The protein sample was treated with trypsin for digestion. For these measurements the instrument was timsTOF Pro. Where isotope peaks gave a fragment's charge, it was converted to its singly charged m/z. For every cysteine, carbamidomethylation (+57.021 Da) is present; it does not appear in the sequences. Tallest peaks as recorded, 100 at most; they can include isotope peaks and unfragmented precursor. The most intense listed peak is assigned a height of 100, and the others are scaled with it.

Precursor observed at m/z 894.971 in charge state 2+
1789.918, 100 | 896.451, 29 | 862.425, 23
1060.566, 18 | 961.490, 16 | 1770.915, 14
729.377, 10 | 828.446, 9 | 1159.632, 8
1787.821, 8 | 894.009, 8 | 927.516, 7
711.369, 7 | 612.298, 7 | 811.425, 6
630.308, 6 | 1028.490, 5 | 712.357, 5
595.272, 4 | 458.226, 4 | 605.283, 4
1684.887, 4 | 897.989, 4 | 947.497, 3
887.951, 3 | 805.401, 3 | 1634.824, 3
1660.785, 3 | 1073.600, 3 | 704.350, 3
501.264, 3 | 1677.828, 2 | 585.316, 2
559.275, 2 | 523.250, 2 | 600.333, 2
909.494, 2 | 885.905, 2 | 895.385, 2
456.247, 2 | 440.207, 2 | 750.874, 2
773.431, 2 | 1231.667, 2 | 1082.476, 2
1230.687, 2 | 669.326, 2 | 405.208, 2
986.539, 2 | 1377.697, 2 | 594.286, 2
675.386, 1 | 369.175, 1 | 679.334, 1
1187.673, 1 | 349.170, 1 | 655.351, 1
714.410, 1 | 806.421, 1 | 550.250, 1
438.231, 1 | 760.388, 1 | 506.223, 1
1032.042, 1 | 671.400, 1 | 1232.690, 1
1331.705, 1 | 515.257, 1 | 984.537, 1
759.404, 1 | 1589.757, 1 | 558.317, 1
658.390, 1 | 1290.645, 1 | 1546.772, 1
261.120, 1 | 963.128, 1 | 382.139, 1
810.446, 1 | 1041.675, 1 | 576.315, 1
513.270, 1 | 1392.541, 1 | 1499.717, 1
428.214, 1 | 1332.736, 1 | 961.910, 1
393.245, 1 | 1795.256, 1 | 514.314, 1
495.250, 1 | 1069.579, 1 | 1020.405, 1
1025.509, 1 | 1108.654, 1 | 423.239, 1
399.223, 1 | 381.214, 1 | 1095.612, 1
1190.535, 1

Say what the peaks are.
605.28: y5+; 704.35: y6+; 805.40: y7+; 862.43: y8+; 961.49: y9+; 1060.57: y10+; 1159.63: y11+; 1230.69: y12+; 1331.71: y13+; 773.43: y14++; 458.23: b3+; 559.28: b4+; 630.31: b5+; 729.38: b6+; 828.45: b7+; 927.52: b8+; 984.54: b9+; 440.21: b3-H2O+; 612.30: b5-H2O+; 711.37: b6-H2O+; 712.36: b6-NH3+; 810.45: b7-H2O+; 811.43: b7-NH3+; 909.49: b8-H2O+; 501.26: internal NK[hydroxyisobutyryl]TA

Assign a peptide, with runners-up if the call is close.
- ENK[hydroxyisobutyryl]TAVVVGTVTDDVR | 0.90

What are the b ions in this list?
b3, b4, b5, b6, b7, b8 and b9.

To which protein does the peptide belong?
Large ribosomal subunit protein eL18 (Rpl18, P35980), residues 76 to 91.

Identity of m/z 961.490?
The signal at m/z 961.490 corresponds to y9+, namely the last 9 residues (VGTVTDDVR), charge 1+.

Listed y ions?
y5, y6, y7, y8, y9, y10, y11, y12, y13 and y14.